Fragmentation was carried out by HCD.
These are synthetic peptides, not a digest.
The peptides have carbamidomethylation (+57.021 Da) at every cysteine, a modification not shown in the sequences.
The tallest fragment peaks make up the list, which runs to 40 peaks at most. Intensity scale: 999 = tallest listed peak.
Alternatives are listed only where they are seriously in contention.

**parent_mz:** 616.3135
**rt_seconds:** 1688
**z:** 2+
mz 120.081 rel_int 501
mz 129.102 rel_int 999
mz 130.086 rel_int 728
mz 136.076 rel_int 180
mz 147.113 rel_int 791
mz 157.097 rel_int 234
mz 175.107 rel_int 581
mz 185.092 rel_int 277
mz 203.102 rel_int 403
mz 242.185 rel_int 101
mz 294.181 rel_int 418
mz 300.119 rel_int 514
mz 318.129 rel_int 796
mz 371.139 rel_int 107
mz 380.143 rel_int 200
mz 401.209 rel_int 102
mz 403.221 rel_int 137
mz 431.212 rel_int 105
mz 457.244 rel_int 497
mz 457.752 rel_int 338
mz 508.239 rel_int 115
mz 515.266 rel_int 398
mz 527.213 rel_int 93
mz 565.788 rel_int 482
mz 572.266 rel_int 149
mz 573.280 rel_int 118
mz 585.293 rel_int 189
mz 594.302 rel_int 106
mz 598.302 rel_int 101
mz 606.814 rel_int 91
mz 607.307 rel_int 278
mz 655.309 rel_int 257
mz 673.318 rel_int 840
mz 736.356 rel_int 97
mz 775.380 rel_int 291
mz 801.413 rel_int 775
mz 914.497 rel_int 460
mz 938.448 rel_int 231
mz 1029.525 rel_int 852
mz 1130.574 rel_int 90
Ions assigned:
immonium F	120.081
y1-H2O	129.102
y1-NH3	130.086
immonium Y	136.076
y1	147.113
a2	175.107
b2-H2O	185.092
b2	203.102
int. LK	242.185
y2	294.181
b3-H2O	300.119
b3	318.129
int. TDY	380.143
y6 2+	401.209
a4	403.221
b4	431.212
y3	457.244
y7 2+	457.752
int. KTDY	508.239
y8 2+	515.266
int. TDYF	527.213
y9 2+	565.788
y4	572.266
prec-H2O 2+	607.307
y5-H2O	655.309
y5	673.318
b7	775.380
y6	801.413
y7	914.497
b8	938.448
y8	1029.525
y9	1130.574
Candidate sequences:
  TTDLKTDYFK - confident, 99%
Modified residues: none | Precursor mass error: -0.6 ppm | Share of listed intensity explained: 93% | Measured neutral mass: 1230.612 Da